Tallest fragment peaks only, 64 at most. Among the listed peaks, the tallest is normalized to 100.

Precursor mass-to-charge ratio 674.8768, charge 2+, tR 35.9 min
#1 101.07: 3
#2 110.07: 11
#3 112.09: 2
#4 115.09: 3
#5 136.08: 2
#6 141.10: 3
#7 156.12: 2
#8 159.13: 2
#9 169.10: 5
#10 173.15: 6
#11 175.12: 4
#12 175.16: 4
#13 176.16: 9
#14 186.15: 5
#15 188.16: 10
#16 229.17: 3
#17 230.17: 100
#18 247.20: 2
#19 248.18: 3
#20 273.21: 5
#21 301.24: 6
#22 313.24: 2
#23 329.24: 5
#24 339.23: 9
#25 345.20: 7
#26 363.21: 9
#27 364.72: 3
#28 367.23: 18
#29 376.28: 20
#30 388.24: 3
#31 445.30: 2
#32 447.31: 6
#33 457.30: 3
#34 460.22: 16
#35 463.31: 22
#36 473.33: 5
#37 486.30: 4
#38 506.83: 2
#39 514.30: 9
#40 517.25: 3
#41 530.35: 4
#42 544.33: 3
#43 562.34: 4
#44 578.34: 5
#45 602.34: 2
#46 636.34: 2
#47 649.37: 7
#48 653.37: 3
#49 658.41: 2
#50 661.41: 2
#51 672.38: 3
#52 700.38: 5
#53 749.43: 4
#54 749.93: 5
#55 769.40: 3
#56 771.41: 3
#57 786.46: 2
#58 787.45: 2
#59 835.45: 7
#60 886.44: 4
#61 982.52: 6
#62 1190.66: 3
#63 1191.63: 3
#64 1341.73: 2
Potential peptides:
1) [TMT6plex]-HFWADSK[TMT6plex], probability 99%
PTMs: a TMT 6/10/11-plex tag on the N-terminus and a TMT 6/10/11-plex tag on K7 | Formula: C58[13C]8H95N13[15N]2O15 | Monoisotopic mass: 1347.7341 Da | Mass error: +3.7 ppm | Explained intensity: 55% | Cleavages seen: 6 of 6 | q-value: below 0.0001 | Order taken from the database: none
Peaks accounted for: 376.28 y1 +K[TMT6plex] | 463.31 y2 +S | 578.34 y3 +D | 649.37 y4 +A | 835.45 y5 +W | 982.52 y6 +F | 367.23 b1 +[TMT6plex]-H | 514.30 b2 +F | 700.38 b3 +W | 771.41 b4 +A | 886.44 b5 +D | 445.30 y2-H2O | 339.23 a1 | 486.30 a2 | 672.38 a3 | 110.07 imm H | 230.17 intact tag

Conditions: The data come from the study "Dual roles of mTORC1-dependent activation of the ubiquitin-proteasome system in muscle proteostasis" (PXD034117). The sample originates from Mus musculus. Experimental condition: material: skeletal muscle. The digesting enzyme was trypsin. Spectra from Q Exactive HF.